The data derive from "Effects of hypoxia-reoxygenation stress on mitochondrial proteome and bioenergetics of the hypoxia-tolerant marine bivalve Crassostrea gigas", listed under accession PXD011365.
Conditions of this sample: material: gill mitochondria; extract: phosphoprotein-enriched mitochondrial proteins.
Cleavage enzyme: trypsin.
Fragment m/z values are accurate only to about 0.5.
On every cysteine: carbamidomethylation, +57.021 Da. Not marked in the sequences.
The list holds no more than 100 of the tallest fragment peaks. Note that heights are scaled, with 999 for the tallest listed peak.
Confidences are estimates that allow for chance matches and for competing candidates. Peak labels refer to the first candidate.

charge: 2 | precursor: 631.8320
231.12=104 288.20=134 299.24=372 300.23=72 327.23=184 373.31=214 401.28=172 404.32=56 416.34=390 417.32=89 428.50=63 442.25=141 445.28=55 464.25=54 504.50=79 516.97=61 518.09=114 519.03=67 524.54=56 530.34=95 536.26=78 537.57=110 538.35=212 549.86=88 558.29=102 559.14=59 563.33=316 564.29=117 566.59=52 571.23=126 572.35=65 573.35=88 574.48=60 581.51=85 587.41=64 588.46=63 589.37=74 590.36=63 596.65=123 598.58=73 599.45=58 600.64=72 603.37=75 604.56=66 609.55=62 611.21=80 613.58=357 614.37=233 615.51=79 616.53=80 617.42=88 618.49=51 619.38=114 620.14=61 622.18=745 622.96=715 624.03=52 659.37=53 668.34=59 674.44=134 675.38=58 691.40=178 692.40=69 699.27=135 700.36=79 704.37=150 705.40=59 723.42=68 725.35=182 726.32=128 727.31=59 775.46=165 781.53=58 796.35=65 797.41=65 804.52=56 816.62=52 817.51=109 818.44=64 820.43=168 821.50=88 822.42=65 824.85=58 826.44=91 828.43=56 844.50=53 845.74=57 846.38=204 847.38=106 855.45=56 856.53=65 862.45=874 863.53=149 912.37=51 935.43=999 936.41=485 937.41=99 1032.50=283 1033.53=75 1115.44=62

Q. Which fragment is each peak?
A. 573.35 -> y(5); 674.44 -> y(6); 775.46 -> y(7); 862.45 -> y(8); 1032.50 -> y(10); 581.51 -> y(11)^2; 231.12 -> b(2); 288.20 -> b(3); 401.28 -> b(4); 589.37 -> b(6); 844.50 -> y(8)-H2O; 571.23 -> b(6)-H2O; 373.31 -> a(4); 675.38 -> y(6) isotope; 863.53 -> y(8) isotope; 1033.53 -> y(10) isotope

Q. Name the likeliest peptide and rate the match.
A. TEGISTTDVIAR (99%)

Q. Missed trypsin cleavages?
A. Zero.

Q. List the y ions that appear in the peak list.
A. y5, y6, y7, y8, y10 and y11.